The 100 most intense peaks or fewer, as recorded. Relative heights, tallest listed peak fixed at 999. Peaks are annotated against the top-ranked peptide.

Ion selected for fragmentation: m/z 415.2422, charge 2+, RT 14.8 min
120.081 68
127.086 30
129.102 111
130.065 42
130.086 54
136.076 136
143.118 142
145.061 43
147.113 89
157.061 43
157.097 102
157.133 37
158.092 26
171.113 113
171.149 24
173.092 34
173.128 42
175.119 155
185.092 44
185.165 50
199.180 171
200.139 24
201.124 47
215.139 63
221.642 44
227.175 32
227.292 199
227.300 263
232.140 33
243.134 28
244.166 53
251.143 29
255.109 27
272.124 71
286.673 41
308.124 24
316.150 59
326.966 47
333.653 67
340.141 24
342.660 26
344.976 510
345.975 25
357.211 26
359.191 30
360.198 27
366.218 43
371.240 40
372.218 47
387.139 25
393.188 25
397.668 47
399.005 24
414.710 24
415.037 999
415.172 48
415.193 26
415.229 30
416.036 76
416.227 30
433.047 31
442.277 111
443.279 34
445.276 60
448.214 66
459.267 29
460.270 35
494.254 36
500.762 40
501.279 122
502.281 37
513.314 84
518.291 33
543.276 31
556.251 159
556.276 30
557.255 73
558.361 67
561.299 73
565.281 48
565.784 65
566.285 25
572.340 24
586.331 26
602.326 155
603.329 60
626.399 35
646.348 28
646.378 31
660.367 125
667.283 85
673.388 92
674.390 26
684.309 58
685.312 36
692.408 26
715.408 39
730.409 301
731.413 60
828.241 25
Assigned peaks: 147.113: y1 +K, 244.166: y2 +P, 359.191: y3 +D, 673.388: y6 +KSV, 157.097: b2 +GV, 130.086: y1-NH3, 129.102: a2, 674.390: y6 13C
Peptide call: GVKSVDPK (strong)
Modified residues: none
Error: -0.8 ppm
Backbone bonds with an ion: 4 of 7
Protein match: Serine hydroxymethyltransferase, cytosolic (SHMT1, P34896)
Neutral mass: 828.470 Da

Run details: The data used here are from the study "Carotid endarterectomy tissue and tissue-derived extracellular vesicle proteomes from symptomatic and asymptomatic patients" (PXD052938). Organism: Homo sapiens. The proteins underwent trypsin digestion. Instrument: Orbitrap Exploris 480; fragmentation: HCD.